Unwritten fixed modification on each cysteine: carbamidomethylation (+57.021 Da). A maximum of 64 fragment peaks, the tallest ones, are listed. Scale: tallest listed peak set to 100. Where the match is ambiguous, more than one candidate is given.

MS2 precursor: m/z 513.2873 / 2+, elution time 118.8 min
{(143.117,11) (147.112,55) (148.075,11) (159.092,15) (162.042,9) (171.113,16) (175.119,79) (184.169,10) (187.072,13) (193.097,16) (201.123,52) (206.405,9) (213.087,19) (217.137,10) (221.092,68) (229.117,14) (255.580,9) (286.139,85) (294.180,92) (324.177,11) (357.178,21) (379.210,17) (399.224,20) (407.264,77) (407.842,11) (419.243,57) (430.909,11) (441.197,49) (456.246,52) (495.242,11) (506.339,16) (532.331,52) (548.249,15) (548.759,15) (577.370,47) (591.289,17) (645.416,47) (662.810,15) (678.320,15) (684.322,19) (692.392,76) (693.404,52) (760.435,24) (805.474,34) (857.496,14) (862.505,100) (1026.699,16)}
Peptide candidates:
  YGIDAVLFK: firm
PTMs: none
Formula: C50H76N10O13
Precursor mass error: +0.7 ppm
Intensity explained: 46%
Protein's organism: Bdellovibrio bacteriovorus
Fragment ions: 147.112 (y1), 294.180 (y2), 407.264 (y3), 577.370 (y5), 692.392 (y6), 805.474 (y7), 862.505 (y8), 221.092 (b2), 193.097 (a2), 286.139 (internal GID), 357.178 (internal GIDA), 399.224 (internal IDAV)

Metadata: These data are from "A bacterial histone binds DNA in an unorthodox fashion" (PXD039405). The sample: organism: Bdellovibrio bacteriovorus; material: cells; extract: whole cell extract; method: Q Exactive, HCD, 120 min gradient. The peptides result from digestion with trypsin. Frag. method: HCD.